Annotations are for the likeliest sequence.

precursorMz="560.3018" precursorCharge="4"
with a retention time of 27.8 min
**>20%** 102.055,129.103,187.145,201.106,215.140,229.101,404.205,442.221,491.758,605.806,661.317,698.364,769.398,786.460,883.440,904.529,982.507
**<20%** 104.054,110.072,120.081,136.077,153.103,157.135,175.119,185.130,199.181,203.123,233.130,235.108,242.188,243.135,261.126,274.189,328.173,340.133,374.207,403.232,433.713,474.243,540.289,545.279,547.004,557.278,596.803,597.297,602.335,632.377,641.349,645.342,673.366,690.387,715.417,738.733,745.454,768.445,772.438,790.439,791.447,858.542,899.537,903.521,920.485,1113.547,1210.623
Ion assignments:
175.119: y1
274.189: y2
403.232: y3
540.289: y4
698.364: y6
769.398: y7
883.440: y8
442.221: y8++
982.507: y9
491.758: y9++
328.173: y9+++
1113.547: y10
557.278: y10++
605.806: y11++
404.205: y11+++
242.188: b2
602.335: b6
715.417: b7
786.460: b8
899.537: b9
433.713: y8-NH3++
596.803: y11-H2O++
597.297: y11-NH3++
661.317: y12-H2O++
768.445: b8-H2O
157.135: LA-CO internal
185.130: LA internal
187.145: TL-CO internal
201.106: PM-CO internal
215.140: TL internal
229.101: PM internal
243.135: IE internal
102.055: E immonium
104.054: M immonium
110.072: H immonium
Match: LKAGMTLAIEPMVNAGTHEVR
Confidence: very strong, 99%
Runners-up: none
Explained intensity: 70%
Backbone bonds with an ion: 15 of 20
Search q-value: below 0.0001
Protein match: Methionine aminopeptidase (map, A0A1M6G9T3)
Residues: 192-212
Precursor neutral mass: 2237.178 Da
Residues whose order the peaks leave open: L1-K2, A3-T6, G16-T17

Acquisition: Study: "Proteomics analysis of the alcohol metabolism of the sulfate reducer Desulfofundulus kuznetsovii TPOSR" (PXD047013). Organism: Desulfofundulus sp. TPOSR. Sample conditions: strain: TPOSR (DSM 110707); genome: GCF_011393055.1; material: cells; treatment: lactate (20 mM) as electron donor; time: mid-exponential phase. Protein digestion was performed with trypsin. MS/MS on Orbitrap Exploris 480, fragmentation by HCD.